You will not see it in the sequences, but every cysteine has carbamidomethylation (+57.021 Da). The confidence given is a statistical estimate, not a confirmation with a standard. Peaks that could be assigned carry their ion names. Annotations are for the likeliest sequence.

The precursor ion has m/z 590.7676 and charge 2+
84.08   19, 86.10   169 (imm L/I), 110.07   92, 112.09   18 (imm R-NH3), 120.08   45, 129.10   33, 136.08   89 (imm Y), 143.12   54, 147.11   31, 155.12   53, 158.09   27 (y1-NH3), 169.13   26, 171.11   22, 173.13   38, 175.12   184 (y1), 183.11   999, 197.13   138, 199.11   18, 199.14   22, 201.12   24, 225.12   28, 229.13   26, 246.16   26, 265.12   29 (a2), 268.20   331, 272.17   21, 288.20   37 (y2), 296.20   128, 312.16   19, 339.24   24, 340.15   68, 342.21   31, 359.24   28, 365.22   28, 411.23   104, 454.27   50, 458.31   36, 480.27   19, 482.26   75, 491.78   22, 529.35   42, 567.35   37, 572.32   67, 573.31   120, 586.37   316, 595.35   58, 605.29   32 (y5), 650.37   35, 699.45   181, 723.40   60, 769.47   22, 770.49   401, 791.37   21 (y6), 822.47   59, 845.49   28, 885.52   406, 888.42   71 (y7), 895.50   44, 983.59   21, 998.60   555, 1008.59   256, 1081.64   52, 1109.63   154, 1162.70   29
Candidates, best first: {"YEPWSDDLR": "high"}
Modifications: none
Theoretical neutral mass: 1179.5197 Da
Bonds covered: 5 of 8
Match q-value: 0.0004
Protein match: UDP-glucose 6-dehydrogenase (ywqF1, A0ABY3Z2H8)
Taxon: Streptomyces rimosus
Order not shown by the fragments: Y1-E2, S5-D7

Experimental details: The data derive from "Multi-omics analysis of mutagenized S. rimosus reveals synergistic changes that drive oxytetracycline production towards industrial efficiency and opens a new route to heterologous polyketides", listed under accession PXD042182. The sample was sourced from Streptomyces rimosus subsp. rimosus. Conditions of this sample: material: cells. Digestion: trypsin. The mass spectrometer was Q Exactive HF. Peaks come from MaxQuant's processed lists, in which most multiply charged fragments are given as 1+.